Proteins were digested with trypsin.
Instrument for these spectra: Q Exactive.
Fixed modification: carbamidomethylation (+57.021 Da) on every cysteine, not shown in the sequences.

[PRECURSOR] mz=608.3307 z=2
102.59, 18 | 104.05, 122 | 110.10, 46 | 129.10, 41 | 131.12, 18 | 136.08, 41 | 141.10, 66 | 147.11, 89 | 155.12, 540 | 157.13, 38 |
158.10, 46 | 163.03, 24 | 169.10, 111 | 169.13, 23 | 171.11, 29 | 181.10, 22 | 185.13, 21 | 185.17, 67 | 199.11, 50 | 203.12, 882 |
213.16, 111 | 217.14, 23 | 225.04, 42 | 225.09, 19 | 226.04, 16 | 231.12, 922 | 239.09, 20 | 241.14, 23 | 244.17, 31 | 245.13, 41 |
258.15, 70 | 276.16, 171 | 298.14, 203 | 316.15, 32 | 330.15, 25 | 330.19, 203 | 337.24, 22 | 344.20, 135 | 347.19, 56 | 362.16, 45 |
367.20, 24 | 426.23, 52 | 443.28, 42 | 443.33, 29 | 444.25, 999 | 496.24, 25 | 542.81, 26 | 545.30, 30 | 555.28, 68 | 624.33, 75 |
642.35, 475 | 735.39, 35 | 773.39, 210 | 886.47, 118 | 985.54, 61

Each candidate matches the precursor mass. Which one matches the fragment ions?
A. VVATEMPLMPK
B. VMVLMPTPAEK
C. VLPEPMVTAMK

B

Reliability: 0.99
Fragment assignments:
y1: 147.11
y2: 276.16
y3: 347.19
y4: 444.25
y5: 545.30
y6: 642.35
y7: 773.39
y8: 886.47
y9: 985.54
b2: 231.12
b3: 330.19
b4: 443.28
y1-H2O: 129.10
y2-H2O: 258.15
y4-H2O: 426.23
y6-H2O: 624.33
a2: 203.12
int PA-CO: 141.10
int PA: 169.10
int PT-CO: 171.11
int PT-H2O: 181.10
int VL-CO: 185.17
int PT: 199.11
int VL: 213.16
int LM-CO: 217.14
int LM: 245.13
int PAE: 298.14
int MPT: 330.15
int MVL: 344.20
int PTPA: 367.20
int PTPAE: 496.24
immonium M: 104.05